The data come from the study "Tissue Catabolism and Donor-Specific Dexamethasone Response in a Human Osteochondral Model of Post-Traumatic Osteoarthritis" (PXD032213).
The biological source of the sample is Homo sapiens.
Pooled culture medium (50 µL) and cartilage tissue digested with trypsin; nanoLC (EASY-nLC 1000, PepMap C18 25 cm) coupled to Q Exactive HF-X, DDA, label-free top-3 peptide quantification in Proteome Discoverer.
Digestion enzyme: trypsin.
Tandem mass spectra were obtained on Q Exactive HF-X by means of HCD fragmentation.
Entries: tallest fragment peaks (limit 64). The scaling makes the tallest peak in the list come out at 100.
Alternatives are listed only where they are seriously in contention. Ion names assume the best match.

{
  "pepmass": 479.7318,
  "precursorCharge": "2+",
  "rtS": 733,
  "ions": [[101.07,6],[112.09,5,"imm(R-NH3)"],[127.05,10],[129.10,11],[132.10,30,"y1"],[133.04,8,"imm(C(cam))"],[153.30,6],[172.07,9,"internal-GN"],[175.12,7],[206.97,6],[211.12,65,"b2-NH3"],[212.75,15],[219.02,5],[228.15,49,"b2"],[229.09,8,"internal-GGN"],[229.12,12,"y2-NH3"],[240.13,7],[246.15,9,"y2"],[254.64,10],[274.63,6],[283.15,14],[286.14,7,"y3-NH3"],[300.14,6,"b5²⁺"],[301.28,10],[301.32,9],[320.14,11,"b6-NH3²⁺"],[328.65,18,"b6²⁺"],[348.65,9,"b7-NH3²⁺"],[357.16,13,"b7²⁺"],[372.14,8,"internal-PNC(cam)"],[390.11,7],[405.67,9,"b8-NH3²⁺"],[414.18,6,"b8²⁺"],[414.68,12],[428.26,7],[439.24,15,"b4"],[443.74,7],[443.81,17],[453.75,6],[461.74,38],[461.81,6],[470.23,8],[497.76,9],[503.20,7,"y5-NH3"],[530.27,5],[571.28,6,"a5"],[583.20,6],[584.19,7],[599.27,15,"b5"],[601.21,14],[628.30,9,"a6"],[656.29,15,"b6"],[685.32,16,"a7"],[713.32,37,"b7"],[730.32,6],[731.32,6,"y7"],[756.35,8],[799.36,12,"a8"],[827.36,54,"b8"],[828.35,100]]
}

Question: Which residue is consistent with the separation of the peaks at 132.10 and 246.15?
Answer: Gap 114.05: asparagine (N), residue mass 114.04.

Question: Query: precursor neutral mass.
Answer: M = (m/z − 1.00728) × 2 = 957.449 Da.

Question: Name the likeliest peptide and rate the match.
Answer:
#1 ARPNC(cam)GGNL - 99%

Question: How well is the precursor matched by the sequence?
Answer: The calculated m/z is 479.7298, so the error is +4.2 ppm.

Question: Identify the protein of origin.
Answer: Aggrecan core protein (ACAN, P16112), residues 314 to 322.

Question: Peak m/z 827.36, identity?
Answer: The ion at m/z 827.36 is b8, corresponding to the first 8 residues (ARPNCGGN), charge 1+.